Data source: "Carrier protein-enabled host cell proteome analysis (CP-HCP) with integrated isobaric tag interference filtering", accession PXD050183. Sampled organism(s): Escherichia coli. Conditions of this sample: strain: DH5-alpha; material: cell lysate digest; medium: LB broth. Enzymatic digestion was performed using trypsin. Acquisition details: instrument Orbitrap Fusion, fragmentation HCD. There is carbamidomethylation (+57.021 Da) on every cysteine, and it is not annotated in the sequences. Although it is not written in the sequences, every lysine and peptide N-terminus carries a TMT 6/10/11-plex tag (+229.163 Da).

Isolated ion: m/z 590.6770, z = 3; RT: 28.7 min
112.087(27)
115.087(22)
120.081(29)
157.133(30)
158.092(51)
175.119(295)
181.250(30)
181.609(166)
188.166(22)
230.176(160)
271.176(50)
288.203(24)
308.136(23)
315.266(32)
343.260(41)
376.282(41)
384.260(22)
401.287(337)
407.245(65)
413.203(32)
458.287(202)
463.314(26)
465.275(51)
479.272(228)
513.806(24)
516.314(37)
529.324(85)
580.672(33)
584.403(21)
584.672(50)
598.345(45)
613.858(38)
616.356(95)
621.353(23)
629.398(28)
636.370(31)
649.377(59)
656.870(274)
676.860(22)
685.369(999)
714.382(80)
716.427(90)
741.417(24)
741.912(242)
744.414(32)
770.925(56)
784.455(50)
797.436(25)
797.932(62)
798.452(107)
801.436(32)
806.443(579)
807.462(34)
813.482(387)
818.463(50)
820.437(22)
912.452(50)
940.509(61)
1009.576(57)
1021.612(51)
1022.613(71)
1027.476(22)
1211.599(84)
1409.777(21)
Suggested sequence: IDASQGRPSIDLLR (99%)
Calculated mass: 1768.9998 Da
Precursor error: +5.3 ppm
Share of listed intensity explained: 67%
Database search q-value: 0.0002
Protein match: Penicillin-binding protein activator LpoA (lpoA, P45464)
Position in protein: 143-156
Assigned peaks: R-NH3 immonium = 112.087, y1-NH3 = 158.092, y1 = 175.119, y2-NH3 = 271.176, y2 = 288.203, b1 = 343.260, y3-NH3 = 384.260, y3 = 401.287, y7^2 = 407.245, PSID internal = 413.203, b2 = 458.287, b7^2 = 479.272, y9^2 = 513.806, y4 = 516.314, b3 = 529.324, parent-H2O^3 = 584.672, b4-H2O = 598.345, b4 = 616.356, y11^2 = 621.353, y5 = 629.398, y12^2 = 656.870, b11-NH3^2 = 676.860, b11^2 = 685.369, y13^2 = 714.382, y6 = 716.427, b12^2 = 741.912, b5 = 744.414, b13^2 = 798.452, b6 = 801.436, y7 = 813.482, b7-NH3 = 940.509, y9-NH3 = 1009.576